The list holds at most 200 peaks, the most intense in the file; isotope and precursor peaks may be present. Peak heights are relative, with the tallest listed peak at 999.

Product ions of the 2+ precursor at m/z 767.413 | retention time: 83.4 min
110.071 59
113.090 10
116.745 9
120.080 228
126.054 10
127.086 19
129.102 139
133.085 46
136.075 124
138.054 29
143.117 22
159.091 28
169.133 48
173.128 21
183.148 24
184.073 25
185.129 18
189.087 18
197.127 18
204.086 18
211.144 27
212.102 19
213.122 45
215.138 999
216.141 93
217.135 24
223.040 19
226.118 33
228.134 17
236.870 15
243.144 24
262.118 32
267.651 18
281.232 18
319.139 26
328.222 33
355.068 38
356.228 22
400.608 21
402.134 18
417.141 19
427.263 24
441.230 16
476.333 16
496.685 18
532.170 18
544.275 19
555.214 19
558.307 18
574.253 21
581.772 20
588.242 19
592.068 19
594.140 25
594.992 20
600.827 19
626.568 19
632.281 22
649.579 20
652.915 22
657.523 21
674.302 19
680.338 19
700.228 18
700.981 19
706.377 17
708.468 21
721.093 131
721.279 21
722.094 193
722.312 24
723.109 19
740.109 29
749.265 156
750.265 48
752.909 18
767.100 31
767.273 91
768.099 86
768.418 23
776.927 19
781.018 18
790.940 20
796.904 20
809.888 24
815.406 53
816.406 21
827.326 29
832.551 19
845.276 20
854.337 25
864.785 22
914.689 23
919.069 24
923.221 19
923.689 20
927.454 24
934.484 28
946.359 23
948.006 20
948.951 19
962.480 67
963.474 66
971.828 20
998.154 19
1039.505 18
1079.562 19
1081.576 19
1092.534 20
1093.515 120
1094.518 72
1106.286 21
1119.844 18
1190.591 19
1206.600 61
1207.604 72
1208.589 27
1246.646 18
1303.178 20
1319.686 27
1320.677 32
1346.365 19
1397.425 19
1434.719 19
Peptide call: NKLAMQEFMILPV (99%)
PTMs: none
Formula: C70H116N16O18S2
Explained intensity: 39%
Bond coverage: 9 of 12
Precursor neutral mass: 1532.811 Da
Residues whose order the peaks leave open: N1-K2, Q6-E7, P12-V13
Fragment annotation: 120.08 = imm(F) | 197.13 = y2-H2O | 215.14 = y2 | 216.14 = y2 isotope | 226.12 = b2-NH3 | 243.14 = b2 | 328.22 = y3 | 356.23 = b3 | 427.26 = b4 | 558.31 = b5 | 815.41 = b7 | 816.41 = b7 isotope | 934.48 = a8 | 962.48 = b8 | 1093.52 = b9 | 1094.52 = b9 isotope | 1206.60 = b10 | 1207.60 = b10 isotope | 1319.69 = b11

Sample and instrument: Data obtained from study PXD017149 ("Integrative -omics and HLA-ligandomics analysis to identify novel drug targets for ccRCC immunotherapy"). Sample species: Homo sapiens. Sample details: material: tumor tissue; clinical group: clear cell renal cell carcinoma; extract: HLA class II peptides (Tü39 and L243 immunoprecipitation). No protease was used to prepare these peptides. These are HCD spectra acquired on LTQ Orbitrap.